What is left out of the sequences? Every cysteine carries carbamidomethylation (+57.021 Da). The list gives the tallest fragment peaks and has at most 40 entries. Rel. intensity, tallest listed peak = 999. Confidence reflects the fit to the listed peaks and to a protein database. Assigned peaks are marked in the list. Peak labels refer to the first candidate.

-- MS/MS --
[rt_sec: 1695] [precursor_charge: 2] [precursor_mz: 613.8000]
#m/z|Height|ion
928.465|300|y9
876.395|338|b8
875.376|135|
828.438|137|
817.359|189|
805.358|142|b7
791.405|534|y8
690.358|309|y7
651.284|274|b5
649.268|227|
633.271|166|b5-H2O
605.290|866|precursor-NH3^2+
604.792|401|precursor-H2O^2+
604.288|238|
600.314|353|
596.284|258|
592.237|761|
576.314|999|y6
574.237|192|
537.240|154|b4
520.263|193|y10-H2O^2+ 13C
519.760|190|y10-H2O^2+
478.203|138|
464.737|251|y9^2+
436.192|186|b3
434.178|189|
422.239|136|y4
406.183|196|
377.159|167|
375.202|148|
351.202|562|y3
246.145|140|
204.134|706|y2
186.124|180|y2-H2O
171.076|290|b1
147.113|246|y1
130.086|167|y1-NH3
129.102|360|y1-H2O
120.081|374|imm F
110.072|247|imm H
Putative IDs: {"(ac)-QQHTNPGAFGK": "confident"}
Modifications: acetylation on the N-terminus
Calculated mass: 1225.5840 Da
Error: +1.2 ppm
Intensity explained: 71%

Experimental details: Organism: Homo sapiens. Proteins were subjected to digestion with trypsin. Fragmentation: HCD.